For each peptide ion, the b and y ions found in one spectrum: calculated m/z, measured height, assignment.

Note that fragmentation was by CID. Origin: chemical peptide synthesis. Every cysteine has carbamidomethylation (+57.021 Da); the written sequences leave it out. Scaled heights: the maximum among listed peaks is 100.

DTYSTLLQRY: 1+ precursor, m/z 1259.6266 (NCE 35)
380.145 1 b3
466.241 1 y3
467.177 1 b4
568.225 1 b5
579.325 1 y4
681.309 2 b6
692.409 2 y5
793.457 2 y6
794.393 1 b7
880.489 2 y7
922.452 1 b8
1043.552 3 y8
1078.553 12 b9
1144.600 100 y9

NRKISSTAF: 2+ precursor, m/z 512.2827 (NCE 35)
166.086 22 y1
237.123 28 y2
271.151 30 b2
300.185 4 b5^2+
338.171 9 y3
343.701 7 b6^2+
377.211 22 y7^2+
394.225 34 b7^2+
399.246 83 b3
425.203 5 y4
429.743 100 b8^2+
455.261 8 y8^2+
512.235 1 y5
512.330 1 b4
599.362 32 b5
625.319 3 y6
686.394 25 b6
753.414 12 y7
787.442 24 b7
858.479 18 b8
909.515 1 y8

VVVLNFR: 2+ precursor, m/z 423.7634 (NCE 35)
175.119 1 y1
199.144 36 b2
275.161 1 y4^2+
298.213 12 b3
322.187 2 y2
324.695 10 y5^2+
374.229 1 y6^2+
411.297 7 b4
436.230 12 y3
525.340 1 b5
549.314 24 y4
648.383 100 y5
672.408 1 b6
747.451 2 y6

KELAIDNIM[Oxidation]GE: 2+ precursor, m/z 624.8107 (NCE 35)
205.082 10 y2
258.145 4 b2
352.117 22 y3
371.229 10 b3
442.266 14 b4
449.256 1 b8^2+
465.201 9 y4
522.773 12 b9^2+
551.284 6 b10^2+
555.350 100 b5
579.244 11 y5
670.377 13 b6
694.271 71 y6
784.420 8 b7
807.355 18 y7
878.392 14 y8
897.504 28 b8
991.477 7 y9
1044.539 35 b9
1101.561 3 b10
1120.519 1 y10